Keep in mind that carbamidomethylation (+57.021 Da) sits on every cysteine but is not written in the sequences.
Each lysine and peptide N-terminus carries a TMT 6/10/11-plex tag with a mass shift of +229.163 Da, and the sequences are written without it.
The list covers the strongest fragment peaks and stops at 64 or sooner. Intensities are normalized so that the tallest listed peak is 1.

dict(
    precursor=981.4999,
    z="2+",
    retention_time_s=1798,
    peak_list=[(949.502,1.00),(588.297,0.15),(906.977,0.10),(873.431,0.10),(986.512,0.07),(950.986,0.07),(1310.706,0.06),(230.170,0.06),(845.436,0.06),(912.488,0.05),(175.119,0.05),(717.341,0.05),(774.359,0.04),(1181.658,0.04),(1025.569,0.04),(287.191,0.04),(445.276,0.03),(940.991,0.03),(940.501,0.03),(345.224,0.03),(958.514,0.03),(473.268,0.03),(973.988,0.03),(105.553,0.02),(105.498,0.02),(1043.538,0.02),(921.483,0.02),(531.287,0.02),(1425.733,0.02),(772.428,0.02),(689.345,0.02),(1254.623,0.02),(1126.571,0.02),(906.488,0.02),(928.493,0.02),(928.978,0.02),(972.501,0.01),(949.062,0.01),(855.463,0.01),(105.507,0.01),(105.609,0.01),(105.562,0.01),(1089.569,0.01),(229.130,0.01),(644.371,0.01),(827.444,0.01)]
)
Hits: {"GWDEGVIGM[+15.9949]QIGEVAR": "99%"}
PTMs: oxidation on M9; Precursor error: -1.4 ppm; Cleavages seen: 13 of 15; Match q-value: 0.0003; Organism: Arabidopsis thaliana; Measured neutral mass: 1960.985 Da; Residues the ladder does not order: G12-E13, V14-A15
Ion assignments: 175.119: y1 | 229.130: y2-NH3 | 230.170: intact tag | 287.191: b1 | 345.224: y3 | 445.276: a2 | 473.268: b2 | 531.287: y5 | 588.297: b3 | 644.371: y6 | 689.345: a4 | 717.341: b4 | 772.428: y7 | 774.359: b5 | 845.436: a6 | 855.463: y8-CH4SO | 873.431: b6 | 912.488: y9-CH4SO | 949.502: prec-CH4SO(2+) | 958.514: a7 | 972.501: prec-H2O(2+) | 986.512: b7 | 1025.569: y10-CH4SO | 1043.538: b8 | 1089.569: y10 | 1126.571: b9-CH4SO | 1181.658: y12-CH4SO | 1254.623: b10-CH4SO | 1310.706: y13-CH4SO | 1425.733: y14-CH4SO

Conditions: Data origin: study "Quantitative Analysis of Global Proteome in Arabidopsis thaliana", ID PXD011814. The sample material stems from Arabidopsis thaliana. Experimental condition: material: seedling. Digestion: trypsin. The instrument was Q Exactive, and the fragmentation method was HCD.